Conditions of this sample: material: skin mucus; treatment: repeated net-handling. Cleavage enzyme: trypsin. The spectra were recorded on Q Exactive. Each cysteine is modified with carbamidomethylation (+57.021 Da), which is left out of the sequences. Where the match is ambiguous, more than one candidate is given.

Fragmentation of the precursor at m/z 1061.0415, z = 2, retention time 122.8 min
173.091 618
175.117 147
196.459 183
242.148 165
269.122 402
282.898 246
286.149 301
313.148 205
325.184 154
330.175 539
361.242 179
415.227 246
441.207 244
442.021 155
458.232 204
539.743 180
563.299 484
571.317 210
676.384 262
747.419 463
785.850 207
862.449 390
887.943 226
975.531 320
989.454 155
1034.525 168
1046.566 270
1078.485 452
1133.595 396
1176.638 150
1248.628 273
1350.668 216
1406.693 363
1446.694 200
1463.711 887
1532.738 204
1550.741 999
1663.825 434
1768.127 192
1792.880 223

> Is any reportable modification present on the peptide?
Yes. To report: citrullination on R3.

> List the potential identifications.
1) TAR[+0.9840]QLSGGTDSALDALSDTLK	confident, 99%

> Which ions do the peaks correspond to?
173.091 (b2) | 242.148 (internal-QL) | 286.149 (internal-R[+0.9840]Q) | 313.148 (b3-NH3) | 330.175 (b3) | 361.242 (y3) | 441.207 (b4-NH3) | 458.232 (b4) | 563.299 (y5) | 571.317 (b5) | 676.384 (y6) | 747.419 (y7) | 862.449 (y8) | 975.531 (y9) | 1046.566 (y10) | 1133.595 (y11) | 1248.628 (y12) | 1406.693 (y14) | 1446.694 (y15-NH3) | 1463.711 (y15) | 1532.738 (y16-H2O) | 1550.741 (y16) | 1663.825 (y17)

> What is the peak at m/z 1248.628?
Ion: y12. m/z: 1248.628. Corresponds to the last 12 residues (DSALDALSDTLK), charge 1+.

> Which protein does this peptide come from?
Calpastatin (cast, A0A671UB59), residues 866 to 886.

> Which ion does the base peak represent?
The ion y16 gives the peak at m/z 1550.741; it corresponds to the last 16 residues (SGGTDSALDALSDTLK), charge 1+.

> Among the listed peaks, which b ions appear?
b2, b3, b4 and b5.